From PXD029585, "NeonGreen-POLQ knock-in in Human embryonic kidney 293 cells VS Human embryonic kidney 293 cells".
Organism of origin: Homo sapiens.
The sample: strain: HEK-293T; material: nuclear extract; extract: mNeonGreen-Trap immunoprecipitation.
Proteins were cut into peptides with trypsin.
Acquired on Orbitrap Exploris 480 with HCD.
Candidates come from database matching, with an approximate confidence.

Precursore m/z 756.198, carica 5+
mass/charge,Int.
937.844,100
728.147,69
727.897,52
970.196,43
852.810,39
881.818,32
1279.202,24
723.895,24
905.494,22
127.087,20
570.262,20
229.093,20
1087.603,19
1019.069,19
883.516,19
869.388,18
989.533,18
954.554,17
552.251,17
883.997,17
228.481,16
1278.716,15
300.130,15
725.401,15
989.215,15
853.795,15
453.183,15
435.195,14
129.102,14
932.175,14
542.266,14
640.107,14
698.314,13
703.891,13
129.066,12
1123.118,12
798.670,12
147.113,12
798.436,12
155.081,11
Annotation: 127.09 internal GP-28, 129.07 b2, 129.10 y1-18, 147.11 y1, 155.08 internal GP, 229.09 internal GGGG, 300.13 b5, 453.18 b8-18, 542.27 a9, 552.25 b9-18, 570.26 b9, 698.31 b10, 725.40 y20(3+), 852.81 y24(3+), 869.39 b12, 881.82 y25(3+), 883.52 y16(2+), 905.49 y26(3+), 937.84 y27(3+), 954.55 y18(2+), 970.20 y28(3+), 989.22 y29(3+), 1019.07 y19(2+), 1087.60 y20(2+), 1123.12 y21(2+), 1278.72 y24(2+)
Peptide candidates:
* AGGGGGGGVQNGPPASPTLAHEAAPLPAGRPRPTTNLFTK - high
Formula: C164H262N52O51
Monoisotopic mass: 3775.9507 Da
Bond coverage: 16 of 39
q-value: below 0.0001
Taxon: Homo sapiens
Precursor neutral mass: 3775.954 Da